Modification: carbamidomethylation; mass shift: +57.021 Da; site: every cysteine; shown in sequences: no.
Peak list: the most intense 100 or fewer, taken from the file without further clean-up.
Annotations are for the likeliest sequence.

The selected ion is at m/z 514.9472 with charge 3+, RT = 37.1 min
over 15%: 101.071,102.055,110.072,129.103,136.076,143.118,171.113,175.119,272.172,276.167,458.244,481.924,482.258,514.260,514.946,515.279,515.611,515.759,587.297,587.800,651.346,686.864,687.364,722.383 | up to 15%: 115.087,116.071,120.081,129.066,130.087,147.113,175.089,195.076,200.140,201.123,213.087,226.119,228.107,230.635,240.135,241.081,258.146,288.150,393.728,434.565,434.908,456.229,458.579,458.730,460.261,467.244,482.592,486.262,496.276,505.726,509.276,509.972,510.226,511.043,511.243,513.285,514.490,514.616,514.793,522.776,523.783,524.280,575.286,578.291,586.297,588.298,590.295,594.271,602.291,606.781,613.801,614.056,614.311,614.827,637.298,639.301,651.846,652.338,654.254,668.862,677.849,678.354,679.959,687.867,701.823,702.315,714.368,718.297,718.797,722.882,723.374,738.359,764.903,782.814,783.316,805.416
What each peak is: immonium Q at 101.071, immonium E at 102.055, a2 at 143.118, b2 at 171.113, y1 at 175.119, y3 2+ at 230.635, y4 2+ at 288.150, y10 3+ at 434.565, y11 3+ at 458.244, y11 3+ M+1 at 458.579, y3 at 460.261, y12 3+ at 481.924, y12 3+ M+1 at 482.258, y12 3+ M+2 at 482.592, precursor-NH3 3+ at 509.276, precursor 3+ at 514.946, precursor 3+ M+1 at 515.279, precursor 3+ M+2 at 515.611, y8 2+ at 522.776, y4 at 575.286, y9-H2O 2+ at 578.291, y9 2+ at 587.297, y9 2+ M+1 at 587.800, y9 2+ M+2 at 588.298, y10 2+ at 651.346, y10 2+ M+1 at 651.846, y11-NH3 2+ at 678.354, y11 2+ at 686.864, y11 2+ M+1 at 687.364, y11 2+ M+2 at 687.867, y12 2+ at 722.383, y12 2+ M+1 at 722.882
Sequence: VAAKELEQVN[+0.9840]RER
Estimated confidence: high
PTMs: deamidation on N10
Formula: C64H111N21O23
Theoretical neutral mass: 1541.8162 Da
Mass error: +2.3 ppm
Explained intensity: 52%
Bond coverage: 8 of 12
Measured neutral mass: 1541.820 Da

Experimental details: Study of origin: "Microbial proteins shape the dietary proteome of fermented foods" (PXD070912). Sample details: material: tempeh; extract: SDS lysate, S-Trap tryptic peptides. Enzyme: trypsin. Spectra were acquired by HCD fragmentation; the instrument was Orbitrap Exploris 480.